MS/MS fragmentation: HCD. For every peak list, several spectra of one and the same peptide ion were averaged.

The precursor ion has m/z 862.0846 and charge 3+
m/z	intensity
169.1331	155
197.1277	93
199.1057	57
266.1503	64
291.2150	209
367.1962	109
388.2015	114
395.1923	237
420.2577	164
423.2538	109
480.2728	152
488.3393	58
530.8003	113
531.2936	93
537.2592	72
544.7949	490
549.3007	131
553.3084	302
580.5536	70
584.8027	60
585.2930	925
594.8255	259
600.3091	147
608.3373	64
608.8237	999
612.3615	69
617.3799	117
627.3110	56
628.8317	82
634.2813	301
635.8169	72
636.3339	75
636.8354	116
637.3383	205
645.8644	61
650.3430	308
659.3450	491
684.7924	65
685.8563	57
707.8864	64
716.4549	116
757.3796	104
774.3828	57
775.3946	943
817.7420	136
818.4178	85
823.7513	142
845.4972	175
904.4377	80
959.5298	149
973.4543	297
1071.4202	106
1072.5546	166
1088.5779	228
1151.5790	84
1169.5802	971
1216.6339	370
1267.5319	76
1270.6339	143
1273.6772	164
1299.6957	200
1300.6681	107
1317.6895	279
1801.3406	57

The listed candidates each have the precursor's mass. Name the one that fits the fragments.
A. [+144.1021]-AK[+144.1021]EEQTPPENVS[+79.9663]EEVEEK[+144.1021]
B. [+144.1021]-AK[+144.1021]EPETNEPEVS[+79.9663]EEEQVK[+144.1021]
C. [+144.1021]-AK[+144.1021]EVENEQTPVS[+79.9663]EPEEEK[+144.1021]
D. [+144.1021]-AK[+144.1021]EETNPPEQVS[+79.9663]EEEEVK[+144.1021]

Option C. Compare the matched b and y ions: 7 for A, 3 for B, 21 for C and 4 for D.

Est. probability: 0.99
Peak annotations:
291.2150	y1
420.2577	y2
549.3007	y3
775.3946	y5
388.2015	y5++
904.4377	y6
1071.4202	y7
634.2813	y9++
488.3393	b2
617.3799	b3
716.4549	b4
845.4972	b5
423.2538	b5++
959.5298	b6
480.2728	b6++
1088.5779	b7
544.7949	b7++
1216.6339	b8
608.8237	b8++
1317.6895	b9
659.3450	b9++
531.2936	y3-H2O
266.1503	y3-H2O++
973.4543	y7-H3PO4
1169.5802	y9-H3PO4
585.2930	y9-H3PO4++
1270.6339	y10-H3PO4
635.8169	y10-H3PO4++
600.3091	b8-NH3++
1299.6957	b9-H2O
1300.6681	b9-NH3
650.3430	b9-H2O++
169.1331	int. PV-CO
197.1277	int. PV
199.1057	int. TP